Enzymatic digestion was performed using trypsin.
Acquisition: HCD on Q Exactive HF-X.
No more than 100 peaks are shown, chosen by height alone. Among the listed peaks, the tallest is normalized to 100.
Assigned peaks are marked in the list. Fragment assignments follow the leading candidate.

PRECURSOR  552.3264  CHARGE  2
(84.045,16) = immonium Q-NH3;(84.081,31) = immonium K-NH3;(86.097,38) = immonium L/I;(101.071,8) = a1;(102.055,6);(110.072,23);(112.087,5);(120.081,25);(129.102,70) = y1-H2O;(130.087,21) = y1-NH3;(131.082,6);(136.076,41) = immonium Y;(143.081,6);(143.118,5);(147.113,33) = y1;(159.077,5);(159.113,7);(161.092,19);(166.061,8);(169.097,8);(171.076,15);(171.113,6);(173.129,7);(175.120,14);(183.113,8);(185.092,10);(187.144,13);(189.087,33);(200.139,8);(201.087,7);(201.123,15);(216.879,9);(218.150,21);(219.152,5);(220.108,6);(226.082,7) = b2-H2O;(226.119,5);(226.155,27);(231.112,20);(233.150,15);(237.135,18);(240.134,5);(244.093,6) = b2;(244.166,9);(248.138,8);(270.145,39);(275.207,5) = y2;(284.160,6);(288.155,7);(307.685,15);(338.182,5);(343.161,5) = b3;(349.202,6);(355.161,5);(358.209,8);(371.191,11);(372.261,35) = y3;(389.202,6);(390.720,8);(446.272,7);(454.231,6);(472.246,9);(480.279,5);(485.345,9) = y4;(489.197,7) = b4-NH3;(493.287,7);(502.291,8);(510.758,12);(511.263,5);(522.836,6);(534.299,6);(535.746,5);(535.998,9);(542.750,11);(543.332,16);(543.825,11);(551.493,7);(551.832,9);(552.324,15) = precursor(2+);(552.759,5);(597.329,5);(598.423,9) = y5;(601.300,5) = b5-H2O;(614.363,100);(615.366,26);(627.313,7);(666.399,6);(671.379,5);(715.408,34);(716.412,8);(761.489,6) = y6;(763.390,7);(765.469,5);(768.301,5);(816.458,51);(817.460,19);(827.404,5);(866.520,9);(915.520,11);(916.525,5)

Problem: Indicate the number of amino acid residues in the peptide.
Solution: Residues: 9.

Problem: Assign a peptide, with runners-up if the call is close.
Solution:
  QDVYLLPKK	99%
Likely interfering peptide: TSVTTPAALSR, 2+, precursor 552.31. Ions: 175.120 -> y1; 189.087 -> b2; 288.155 -> b3; 389.202 -> b4; 446.272 -> y4; 614.363 -> y6; 715.408 -> y7; 816.458 -> y8; 915.520 -> y9